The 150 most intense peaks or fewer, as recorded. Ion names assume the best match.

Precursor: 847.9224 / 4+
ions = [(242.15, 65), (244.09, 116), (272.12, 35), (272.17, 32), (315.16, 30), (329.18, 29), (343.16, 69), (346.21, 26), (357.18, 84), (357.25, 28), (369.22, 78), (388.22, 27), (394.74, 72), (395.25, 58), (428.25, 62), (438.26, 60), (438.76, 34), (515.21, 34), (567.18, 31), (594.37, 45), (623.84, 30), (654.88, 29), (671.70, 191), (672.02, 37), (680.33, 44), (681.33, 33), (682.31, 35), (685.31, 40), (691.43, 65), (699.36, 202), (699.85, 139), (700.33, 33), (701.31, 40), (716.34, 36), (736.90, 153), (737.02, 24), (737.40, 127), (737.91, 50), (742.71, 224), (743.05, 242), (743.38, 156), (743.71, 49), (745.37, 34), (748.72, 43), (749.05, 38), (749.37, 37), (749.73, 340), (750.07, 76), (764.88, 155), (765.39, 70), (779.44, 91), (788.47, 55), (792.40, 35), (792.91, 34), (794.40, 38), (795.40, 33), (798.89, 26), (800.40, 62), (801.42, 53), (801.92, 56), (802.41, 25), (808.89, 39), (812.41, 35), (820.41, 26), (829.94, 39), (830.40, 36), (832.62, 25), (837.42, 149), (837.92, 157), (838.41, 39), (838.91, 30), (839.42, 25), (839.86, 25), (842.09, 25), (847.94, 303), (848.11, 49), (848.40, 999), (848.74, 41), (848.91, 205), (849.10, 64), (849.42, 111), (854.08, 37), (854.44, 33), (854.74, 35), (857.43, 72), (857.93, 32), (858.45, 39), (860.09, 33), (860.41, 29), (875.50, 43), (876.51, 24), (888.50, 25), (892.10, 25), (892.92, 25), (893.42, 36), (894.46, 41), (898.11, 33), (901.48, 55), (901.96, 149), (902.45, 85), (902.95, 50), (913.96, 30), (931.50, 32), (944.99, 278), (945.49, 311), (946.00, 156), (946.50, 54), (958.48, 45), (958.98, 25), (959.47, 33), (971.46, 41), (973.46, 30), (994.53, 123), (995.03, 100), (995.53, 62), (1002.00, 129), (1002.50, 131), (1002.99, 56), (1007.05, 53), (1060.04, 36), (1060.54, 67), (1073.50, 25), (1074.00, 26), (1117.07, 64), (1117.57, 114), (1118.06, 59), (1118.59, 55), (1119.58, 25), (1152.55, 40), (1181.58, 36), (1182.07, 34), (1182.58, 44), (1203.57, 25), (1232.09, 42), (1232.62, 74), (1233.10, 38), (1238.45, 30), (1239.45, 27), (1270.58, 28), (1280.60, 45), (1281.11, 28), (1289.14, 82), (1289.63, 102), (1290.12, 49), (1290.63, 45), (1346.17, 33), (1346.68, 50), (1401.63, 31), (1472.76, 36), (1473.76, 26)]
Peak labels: 272.17 is y2 +PR; 369.22 is y3 +P; 594.37 is y5 +PK; 691.43 is y6 +P; 346.21 is y6++; 788.47 is y7 +P; 394.74 is y7++; 875.50 is y8 +S; 438.26 is y8++; 1118.59 is y10 +QD; 623.84 is y11++ +K; 1472.76 is y13 +PE; 736.90 is y13++; 801.42 is y14++ +E; 901.48 is y16++ +SI; 944.99 is y17++ +S; 994.53 is y18++ +V; 1060.04 is y19++ +M; 1117.07 is y20++ +N; 1181.58 is y21++ +E; 1232.09 is y22++ +T; 1289.14 is y23++ +N; 357.18 is b4; 812.41 is b8; 1270.58 is b12; 1401.63 is b13 +M; 792.40 is y14-H2O++; 1280.60 is y23-NH3++; 682.31 is b7-NH3; 794.40 is b8-H2O; 329.18 is a4; 244.09 is internal ADG; 272.12 is internal DGV; 343.16 is internal VNE; 395.25 is y7++ M+1; 737.40 is y13++ M+1; 737.91 is y13++ M+2; 792.91 is y14-H2O++ M+1; 795.40 is b8-H2O M+1; 945.49 is y17++ M+1; 946.00 is y17++ M+2; 946.50 is y17++ M+3; 995.03 is y18++ M+1; 995.53 is y18++ M+2; 1060.54 is y19++ M+1; 1117.57 is y20++ M+1; 1118.06 is y20++ M+2; 1281.11 is y23-NH3++ M+1; 1289.63 is y23++ M+1; 1473.76 is y13 M+1
Putative peptide: IADGVNEINTENMVSSIEPEKQDSPPPKPPR (prob. 0.99)
Elemental formula: C144H234N40O52S
Calculated mass: 3387.6616 Da
Mass error: -0.3 ppm
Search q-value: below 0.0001
Measured neutral mass: 3387.660 Da
Residues the ladder does not order: I1-G4, V5-I8, S16-I17, P19-E20, Q22-D23, P27-K28, P30-R31

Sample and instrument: The study's record names Homo sapiens and Mus musculus. The peptides result from digestion with trypsin. Source instrument: Q Exactive.